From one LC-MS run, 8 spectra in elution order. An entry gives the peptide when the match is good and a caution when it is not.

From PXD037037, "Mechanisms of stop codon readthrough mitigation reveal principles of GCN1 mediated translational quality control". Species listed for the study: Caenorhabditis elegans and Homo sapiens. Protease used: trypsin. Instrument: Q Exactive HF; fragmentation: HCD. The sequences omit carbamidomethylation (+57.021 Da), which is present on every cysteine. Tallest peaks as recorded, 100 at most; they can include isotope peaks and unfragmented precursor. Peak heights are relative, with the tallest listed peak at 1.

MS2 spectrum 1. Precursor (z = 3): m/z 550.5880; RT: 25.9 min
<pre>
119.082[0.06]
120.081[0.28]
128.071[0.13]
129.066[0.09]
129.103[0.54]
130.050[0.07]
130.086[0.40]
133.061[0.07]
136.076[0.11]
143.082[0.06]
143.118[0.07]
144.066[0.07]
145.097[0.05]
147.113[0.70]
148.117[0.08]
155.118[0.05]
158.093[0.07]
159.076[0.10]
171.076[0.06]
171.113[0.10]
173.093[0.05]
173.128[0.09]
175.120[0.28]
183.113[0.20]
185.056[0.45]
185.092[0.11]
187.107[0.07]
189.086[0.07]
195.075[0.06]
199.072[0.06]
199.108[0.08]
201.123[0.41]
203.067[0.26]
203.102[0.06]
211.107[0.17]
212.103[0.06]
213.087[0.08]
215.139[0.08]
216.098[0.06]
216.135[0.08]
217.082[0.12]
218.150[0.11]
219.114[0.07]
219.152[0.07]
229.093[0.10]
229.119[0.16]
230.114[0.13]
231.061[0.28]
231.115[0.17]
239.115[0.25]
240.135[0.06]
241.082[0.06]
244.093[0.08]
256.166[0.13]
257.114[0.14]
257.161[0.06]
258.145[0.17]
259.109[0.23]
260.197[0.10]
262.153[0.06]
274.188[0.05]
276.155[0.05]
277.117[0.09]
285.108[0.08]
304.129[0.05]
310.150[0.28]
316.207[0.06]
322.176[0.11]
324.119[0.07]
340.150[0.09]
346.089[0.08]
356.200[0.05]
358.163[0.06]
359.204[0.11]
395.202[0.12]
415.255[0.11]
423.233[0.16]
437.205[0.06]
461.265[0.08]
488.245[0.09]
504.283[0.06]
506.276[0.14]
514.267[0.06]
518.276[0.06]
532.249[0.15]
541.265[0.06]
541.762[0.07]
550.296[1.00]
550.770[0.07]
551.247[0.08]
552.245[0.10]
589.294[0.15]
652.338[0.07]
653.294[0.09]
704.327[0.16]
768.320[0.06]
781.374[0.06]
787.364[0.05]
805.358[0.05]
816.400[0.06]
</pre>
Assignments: b3 310.150, y1 175.120, b2 239.115, b4 423.233, y5-CH4SO 589.294, b5-H2O 506.276, y3-CH4SO 359.204, y4 552.245, y5 653.294, y4-CH4SO 488.245, b6 652.338, y1-NH3 158.093, y6 768.320, b7 781.374, y3^2 212.103, y3-H2O^2 203.102
Candidate sequences:
1. THAITQETDTETM[Oxidation]R [highly likely, 90%]
PTMs: oxidation on M13
Error: +3.6 ppm
Backbone bonds with an ion: 10 of 13
Measured neutral mass: 1648.742 Da
Stretches of unproven order: T1-H2, T5-Q6, T12-M13

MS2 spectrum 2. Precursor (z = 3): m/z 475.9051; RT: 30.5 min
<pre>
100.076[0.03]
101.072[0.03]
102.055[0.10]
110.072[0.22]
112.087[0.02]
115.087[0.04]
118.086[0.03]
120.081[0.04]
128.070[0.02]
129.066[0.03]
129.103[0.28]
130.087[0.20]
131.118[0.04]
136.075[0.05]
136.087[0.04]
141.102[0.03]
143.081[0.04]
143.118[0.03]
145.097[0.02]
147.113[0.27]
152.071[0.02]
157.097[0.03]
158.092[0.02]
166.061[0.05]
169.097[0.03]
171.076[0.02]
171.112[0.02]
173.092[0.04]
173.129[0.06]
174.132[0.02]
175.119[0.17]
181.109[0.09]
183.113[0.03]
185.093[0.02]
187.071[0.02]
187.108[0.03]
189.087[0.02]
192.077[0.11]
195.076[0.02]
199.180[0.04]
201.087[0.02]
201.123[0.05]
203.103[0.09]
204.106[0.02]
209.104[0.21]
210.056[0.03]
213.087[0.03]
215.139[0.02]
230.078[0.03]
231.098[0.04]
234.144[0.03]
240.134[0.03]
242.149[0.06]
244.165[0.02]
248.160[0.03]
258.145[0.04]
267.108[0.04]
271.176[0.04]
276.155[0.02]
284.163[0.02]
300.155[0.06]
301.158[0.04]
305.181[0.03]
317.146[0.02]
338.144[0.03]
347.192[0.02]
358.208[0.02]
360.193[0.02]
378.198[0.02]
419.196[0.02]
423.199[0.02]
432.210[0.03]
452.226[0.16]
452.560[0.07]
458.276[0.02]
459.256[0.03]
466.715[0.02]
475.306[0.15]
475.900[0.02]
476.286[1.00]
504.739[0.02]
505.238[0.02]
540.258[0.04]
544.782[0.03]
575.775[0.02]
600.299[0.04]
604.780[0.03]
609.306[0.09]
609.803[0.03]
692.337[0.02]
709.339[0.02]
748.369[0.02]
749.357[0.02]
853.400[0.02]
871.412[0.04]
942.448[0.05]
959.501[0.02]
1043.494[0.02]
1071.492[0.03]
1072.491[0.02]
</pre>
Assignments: y1-H2O 129.103, y1 147.113, immonium H 110.072, b2 209.104, y1-NH3 130.087, y11^3 452.226, immonium E 102.055, a2 181.109, y10^2 609.306, y11^3 isotope 452.560, b9^2 540.258, y2-H2O 258.145, y10-H2O^2 600.299, y9^2 544.782, b3 338.144, y10^2 isotope 609.803, y3 347.192, parent^3 475.900, b10^2 575.775, y2 276.155, immonium R-NH3 112.087, y8 959.501, b7^2 419.196
Candidate sequences:
1. AHEEVDRLEAEK [almost certain, 99%]
PTMs: none
Error: +2.7 ppm
Backbone bonds with an ion: 8 of 11
Measured neutral mass: 1424.693 Da
Stretches of unproven order: V5-R7, L8-E9

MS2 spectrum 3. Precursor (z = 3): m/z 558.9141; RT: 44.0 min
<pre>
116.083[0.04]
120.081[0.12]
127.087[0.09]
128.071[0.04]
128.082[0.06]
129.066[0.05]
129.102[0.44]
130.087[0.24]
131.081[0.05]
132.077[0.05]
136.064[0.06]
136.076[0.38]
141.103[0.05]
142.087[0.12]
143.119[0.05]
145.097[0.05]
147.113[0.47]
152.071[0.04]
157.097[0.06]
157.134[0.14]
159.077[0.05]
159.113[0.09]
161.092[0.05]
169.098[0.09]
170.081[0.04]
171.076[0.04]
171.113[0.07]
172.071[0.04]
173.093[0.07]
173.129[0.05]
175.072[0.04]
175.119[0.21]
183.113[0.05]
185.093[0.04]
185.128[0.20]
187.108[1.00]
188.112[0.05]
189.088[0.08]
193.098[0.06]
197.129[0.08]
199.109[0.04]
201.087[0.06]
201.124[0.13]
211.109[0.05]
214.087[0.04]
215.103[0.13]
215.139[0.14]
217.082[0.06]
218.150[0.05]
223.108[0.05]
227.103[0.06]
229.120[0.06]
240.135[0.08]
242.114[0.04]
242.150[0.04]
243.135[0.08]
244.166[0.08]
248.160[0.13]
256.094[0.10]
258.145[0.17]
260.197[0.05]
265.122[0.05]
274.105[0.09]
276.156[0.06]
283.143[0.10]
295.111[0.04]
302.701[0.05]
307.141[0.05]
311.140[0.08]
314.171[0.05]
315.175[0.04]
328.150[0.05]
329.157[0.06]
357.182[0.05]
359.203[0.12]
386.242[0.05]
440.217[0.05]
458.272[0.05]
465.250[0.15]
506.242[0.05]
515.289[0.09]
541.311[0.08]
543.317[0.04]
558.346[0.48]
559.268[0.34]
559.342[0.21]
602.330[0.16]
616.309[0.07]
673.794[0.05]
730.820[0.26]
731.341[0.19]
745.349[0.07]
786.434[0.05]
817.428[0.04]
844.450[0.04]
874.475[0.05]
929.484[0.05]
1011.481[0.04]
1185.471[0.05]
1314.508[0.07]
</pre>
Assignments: a2 187.108, y1 147.113, y1-H2O 129.102, immonium Y 136.076, y13^2 730.820, y1-NH3 130.087, y2-H2O 258.145, b2 215.103, b4-H2O 311.140, y2 276.156, y3-H2O^2 211.109, a2 isotope 188.112, y11^2 673.794, y8^2 506.242, y5^2 328.150, int(GGG) 172.071, y8 1011.481
Candidate sequences:
1. DVGGGYDAERESYEK [highly likely, 90%]
PTMs: none
Error: +2.1 ppm
Backbone bonds with an ion: 6 of 14
Measured neutral mass: 1673.720 Da
Stretches of unproven order: D1-V2, G5-D7, A8-R10, E11-Y13

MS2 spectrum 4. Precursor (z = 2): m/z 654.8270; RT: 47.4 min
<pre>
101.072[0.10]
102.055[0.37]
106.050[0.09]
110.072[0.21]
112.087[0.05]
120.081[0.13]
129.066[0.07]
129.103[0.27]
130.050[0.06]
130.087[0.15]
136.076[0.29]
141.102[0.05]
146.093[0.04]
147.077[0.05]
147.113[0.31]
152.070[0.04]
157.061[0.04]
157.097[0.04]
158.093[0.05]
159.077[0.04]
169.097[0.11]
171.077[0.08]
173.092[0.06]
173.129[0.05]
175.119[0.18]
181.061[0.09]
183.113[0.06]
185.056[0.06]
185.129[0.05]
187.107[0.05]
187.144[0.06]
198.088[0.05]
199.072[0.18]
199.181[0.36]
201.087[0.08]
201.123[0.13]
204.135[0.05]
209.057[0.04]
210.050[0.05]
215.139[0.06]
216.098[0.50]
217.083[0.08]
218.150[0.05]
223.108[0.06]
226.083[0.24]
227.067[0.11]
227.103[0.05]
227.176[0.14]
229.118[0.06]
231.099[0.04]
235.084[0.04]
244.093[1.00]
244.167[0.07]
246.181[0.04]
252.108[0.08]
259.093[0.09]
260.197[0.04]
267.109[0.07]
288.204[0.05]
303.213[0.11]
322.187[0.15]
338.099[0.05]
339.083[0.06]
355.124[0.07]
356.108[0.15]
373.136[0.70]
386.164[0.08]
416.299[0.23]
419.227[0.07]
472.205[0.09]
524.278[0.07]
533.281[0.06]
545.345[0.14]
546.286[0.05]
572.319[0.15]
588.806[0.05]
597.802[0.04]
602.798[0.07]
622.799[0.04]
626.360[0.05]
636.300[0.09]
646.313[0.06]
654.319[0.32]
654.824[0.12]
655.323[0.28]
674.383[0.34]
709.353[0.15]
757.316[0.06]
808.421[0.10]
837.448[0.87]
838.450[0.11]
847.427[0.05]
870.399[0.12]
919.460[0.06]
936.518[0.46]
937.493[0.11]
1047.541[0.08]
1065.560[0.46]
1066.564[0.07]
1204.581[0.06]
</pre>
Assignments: b2 244.093, y6 837.448, b3 373.136, a2 216.098, y7 936.518, y8 1065.560, immonium E 102.055, y5 674.383, y1 147.113, immonium Y 136.076, y1-H2O 129.103, b2-H2O 226.083, y3 416.299, y1-NH3 130.087, b3-NH3 356.108, y4 545.345, int(EV-CO) 201.123, parent^2 654.824, y6 isotope 838.450, b2-NH3 227.067, y2 303.213, b4 472.205, int(EE) 259.093, y8-H2O 1047.541, y8-H2O^2 524.278, b3-H2O 355.124, y6^2 419.227, y8 isotope 1066.564, int(EV) 229.118, y8^2 533.281, parent-NH3^2 646.313, immonium R-NH3 112.087, y9^2 597.802, int(EE-CO) 231.099
Candidate sequences:
1. NEEVYEEIRK [almost certain, 99%]
PTMs: none
Error: +2.8 ppm
Backbone bonds with an ion: 9 of 9
Measured neutral mass: 1307.639 Da
Stretches of unproven order: none

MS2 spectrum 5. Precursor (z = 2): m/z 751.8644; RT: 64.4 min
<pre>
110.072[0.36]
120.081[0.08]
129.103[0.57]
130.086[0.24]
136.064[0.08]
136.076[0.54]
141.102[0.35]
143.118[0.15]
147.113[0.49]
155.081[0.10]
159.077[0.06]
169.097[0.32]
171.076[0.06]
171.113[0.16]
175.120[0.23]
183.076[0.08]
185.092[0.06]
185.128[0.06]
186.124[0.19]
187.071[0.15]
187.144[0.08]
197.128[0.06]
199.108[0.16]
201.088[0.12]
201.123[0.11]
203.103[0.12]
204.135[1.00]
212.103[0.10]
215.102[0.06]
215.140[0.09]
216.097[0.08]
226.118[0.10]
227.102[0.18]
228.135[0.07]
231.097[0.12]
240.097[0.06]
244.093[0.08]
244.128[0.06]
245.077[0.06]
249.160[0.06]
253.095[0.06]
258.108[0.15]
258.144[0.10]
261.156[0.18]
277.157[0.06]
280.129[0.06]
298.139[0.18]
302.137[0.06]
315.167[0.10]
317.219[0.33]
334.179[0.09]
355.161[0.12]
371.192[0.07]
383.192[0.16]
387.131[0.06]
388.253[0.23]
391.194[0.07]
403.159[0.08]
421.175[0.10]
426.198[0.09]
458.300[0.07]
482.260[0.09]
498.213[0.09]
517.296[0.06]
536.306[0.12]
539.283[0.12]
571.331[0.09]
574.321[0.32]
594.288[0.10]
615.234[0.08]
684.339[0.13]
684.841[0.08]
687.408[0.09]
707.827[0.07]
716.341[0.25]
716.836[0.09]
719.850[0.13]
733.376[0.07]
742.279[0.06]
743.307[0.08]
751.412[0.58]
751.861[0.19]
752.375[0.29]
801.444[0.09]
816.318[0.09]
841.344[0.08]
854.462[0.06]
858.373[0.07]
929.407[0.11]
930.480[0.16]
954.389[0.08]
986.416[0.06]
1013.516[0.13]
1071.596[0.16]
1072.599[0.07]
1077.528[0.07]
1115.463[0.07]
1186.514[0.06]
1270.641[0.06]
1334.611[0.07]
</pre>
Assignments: y2 204.135, y1-H2O 129.103, y1 147.113, a2 141.102, y3 317.219, y6 574.321, b2 169.097, y13^2 716.341, y1-NH3 130.086, y4 388.253, y2-H2O 186.124, parent^2 751.861, b3 298.139, y9 930.480, int(GEA) 258.108, y13-CH4SO^2 684.339, int(PEQ) 355.161, b8 929.407, y11-H2O^2 594.288, b4 426.198, y7 687.408, b7 816.318, y8 801.444, y13-CH4SO^2 isotope 684.841, y10 1077.528, int(IGEA) 371.192, b10 1115.463, y12 1334.611, y13-NH3^2 707.827, y5 517.296, b9 986.416, b3-H2O 280.129, b11 1186.514, int(GEA-H2O) 240.097
Candidate sequences:
1. APEQM[Oxidation]ENIGEAIGK [almost certain, 99%]
PTMs: oxidation on M5
Error: +4.0 ppm
Backbone bonds with an ion: 13 of 13
Measured neutral mass: 1501.714 Da
Stretches of unproven order: none

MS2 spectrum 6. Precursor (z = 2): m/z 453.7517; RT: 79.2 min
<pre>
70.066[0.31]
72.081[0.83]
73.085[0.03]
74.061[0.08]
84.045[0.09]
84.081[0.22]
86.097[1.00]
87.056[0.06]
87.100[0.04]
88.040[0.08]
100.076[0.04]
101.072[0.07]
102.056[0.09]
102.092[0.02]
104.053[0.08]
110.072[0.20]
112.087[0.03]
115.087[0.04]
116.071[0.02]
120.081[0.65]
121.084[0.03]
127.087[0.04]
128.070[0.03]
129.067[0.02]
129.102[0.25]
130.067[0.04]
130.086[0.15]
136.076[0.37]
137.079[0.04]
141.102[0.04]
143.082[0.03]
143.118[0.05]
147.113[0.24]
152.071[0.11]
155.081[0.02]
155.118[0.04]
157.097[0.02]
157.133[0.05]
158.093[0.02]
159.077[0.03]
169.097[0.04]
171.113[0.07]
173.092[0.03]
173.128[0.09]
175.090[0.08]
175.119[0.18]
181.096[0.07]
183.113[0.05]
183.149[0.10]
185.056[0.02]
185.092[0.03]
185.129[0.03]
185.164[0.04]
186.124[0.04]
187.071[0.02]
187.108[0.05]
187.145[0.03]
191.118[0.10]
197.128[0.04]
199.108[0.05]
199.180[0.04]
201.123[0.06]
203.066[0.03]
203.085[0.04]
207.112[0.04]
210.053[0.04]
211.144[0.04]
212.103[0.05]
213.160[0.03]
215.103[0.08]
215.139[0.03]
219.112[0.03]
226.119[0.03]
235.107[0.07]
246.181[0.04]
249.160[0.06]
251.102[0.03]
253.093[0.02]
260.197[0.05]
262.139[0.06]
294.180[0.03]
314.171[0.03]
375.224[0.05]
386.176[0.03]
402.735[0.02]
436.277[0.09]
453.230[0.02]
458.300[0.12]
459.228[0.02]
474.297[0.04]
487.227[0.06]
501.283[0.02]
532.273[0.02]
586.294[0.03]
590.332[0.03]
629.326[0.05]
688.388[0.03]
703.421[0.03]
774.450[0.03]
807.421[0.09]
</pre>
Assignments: immonium L/I 86.097, immonium V 72.081, immonium F 120.081, y1-H2O 129.102, y1 147.113, immonium K-NH3 84.081, y1-NH3 130.086, a2 191.118, immonium D 88.040, y2 262.139, y3 375.224, y4 474.297, immonium L/I isotope 87.100, immonium F isotope 121.084, b2 219.112, y6 688.388, int(DVV) 314.171, immonium V isotope 73.085, b5 532.273
Candidate sequences:
1. FADVVLDK [more likely than not, 70%]
Measured neutral mass: 905.489 Da

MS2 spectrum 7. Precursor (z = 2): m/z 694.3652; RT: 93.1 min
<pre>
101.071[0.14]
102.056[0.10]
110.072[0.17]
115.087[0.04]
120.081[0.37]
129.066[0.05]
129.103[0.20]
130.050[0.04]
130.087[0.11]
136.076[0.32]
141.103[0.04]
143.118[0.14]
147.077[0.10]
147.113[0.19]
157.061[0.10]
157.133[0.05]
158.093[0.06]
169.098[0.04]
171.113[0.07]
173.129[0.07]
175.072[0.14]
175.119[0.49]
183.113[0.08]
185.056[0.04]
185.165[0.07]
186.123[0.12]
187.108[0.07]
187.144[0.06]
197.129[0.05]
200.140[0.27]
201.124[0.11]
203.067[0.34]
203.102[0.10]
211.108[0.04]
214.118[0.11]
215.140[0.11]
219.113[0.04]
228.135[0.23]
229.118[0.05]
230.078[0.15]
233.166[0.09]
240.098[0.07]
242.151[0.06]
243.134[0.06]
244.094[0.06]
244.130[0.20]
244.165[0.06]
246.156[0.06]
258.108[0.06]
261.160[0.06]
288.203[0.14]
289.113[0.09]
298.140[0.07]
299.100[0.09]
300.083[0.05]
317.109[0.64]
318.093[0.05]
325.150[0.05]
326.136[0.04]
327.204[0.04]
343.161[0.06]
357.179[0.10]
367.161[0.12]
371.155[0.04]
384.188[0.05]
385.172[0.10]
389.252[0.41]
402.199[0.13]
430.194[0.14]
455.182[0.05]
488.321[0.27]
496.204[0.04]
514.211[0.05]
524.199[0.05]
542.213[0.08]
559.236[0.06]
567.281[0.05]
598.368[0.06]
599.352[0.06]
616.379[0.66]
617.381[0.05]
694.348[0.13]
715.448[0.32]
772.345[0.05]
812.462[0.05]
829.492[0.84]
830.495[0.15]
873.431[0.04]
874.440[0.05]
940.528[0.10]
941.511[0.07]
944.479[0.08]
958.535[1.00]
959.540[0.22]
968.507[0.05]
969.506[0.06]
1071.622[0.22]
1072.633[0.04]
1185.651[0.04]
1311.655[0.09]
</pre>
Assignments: y8 958.535, y7 829.492, y5 616.379, b3 317.109, y1 175.119, y3 389.252, b2 203.067, y6 715.448, int(NL-CO) 200.140, y4 488.321, int(NL) 228.135, y9 1071.622, y8 isotope 959.540, y7 isotope 830.495, int(DN) 230.078, b4 430.194, y2 288.203, immonium Q 101.071, a2 175.072, a4 402.199, int(NV-CO) 186.123, int(NV) 214.118, int(TL) 215.140, int(VT) 201.124, int(NLE) 357.179, immonium E 102.056, y8-H2O 940.528, b3-H2O 299.100, a3 289.113, int(VT-H2O) 183.113, b5-NH3 542.213, int(VT-CO) 173.129, y8-NH3 941.511, int(TL-CO) 187.144, y5-H2O 598.368, int(LE) 243.134, y5-NH3 599.352, b5 559.236, y1-NH3 158.093, int(EN) 244.094, int(DNL) 343.161, y7-NH3 812.462, y5 isotope 617.381, int(TL-H2O) 197.129, b3-NH3 300.083, b7 772.345, int(VQV) 327.204, y9 isotope 1072.633, b2-H2O 185.056, y10 1185.651
Candidate sequences:
1. SDNLENVQVTLR [almost certain, 99%]
PTMs: none
Error: +4.0 ppm
Backbone bonds with an ion: 10 of 11
Measured neutral mass: 1386.716 Da
Stretches of unproven order: S1-D2

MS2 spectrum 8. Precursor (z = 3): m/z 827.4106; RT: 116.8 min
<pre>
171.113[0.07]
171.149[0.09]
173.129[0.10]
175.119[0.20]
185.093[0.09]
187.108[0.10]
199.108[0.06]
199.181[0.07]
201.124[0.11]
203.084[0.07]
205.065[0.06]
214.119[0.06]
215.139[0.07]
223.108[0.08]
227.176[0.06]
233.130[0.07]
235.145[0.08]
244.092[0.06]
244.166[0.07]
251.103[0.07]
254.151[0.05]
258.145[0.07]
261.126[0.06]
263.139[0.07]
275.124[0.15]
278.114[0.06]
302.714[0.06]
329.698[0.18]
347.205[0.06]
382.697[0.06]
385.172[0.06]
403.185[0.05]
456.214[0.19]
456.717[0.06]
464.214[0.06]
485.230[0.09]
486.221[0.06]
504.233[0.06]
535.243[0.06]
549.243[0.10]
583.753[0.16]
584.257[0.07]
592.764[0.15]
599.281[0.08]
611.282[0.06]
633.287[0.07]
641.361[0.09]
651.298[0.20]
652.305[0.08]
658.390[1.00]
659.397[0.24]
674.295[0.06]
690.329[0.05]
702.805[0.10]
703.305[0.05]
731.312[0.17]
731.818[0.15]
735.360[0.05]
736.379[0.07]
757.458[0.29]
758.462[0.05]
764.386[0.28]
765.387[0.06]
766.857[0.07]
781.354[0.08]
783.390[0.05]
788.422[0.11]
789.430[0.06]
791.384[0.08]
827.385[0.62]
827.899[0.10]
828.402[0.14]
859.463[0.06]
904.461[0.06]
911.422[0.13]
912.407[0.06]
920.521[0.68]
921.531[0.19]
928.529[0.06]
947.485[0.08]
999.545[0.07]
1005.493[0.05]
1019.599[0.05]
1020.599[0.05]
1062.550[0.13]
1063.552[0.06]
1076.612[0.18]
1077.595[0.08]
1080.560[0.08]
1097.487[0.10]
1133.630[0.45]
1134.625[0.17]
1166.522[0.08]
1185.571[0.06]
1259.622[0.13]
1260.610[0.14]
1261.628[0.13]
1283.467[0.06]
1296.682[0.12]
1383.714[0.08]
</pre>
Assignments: y6 658.390, y8 920.521, y11 1133.630, y7 757.458, b6 764.386, y6 isotope 659.397, b5 651.298, y1 175.119, y8 isotope 921.531, b7^2 456.214, y10 1076.612, y6^2 329.698, y11 isotope 1134.625, b13^2 731.312, b10-H2O^2 583.753, b10^2 592.764, b13^2 isotope 731.818, b2 275.124, b7 911.422, b9 1097.487, b9^2 549.243, b12^2 702.805, y6-NH3 641.361, b5 isotope 652.305, int(VY-CO) 235.145, int(SY-CO) 223.108, b10-H2O^2 isotope 584.257, b5-H2O 633.287, int(SY) 251.103, int(IM[Oxidation]-CO) 233.130, int(PT-CO) 171.113, int(VY) 263.139, int(TL) 215.139, b4-H2O 486.221, int(PT) 199.108, int(IM[Oxidation]) 261.126, b4 504.233, int(YGG) 278.114, b3-H2O 385.172, int(M[Oxidation]G) 205.065, b6^2 382.697, y3 347.205, b11^2 674.295, b6 isotope 765.387, int(GGV) 214.119, b7^2 isotope 456.717, y9 1019.599, y9 isotope 1020.599, b12^2 isotope 703.305, b3 403.185, y7 isotope 758.462
Candidate sequences:
1. HHQTFIM[Oxidation]GESYGGVYVPTLTAR [almost certain, 99%]
PTMs: oxidation on M7
Error: +5.9 ppm
Backbone bonds with an ion: 16 of 21
Measured neutral mass: 2479.210 Da
Stretches of unproven order: G8-E9, P17-L19, T20-A21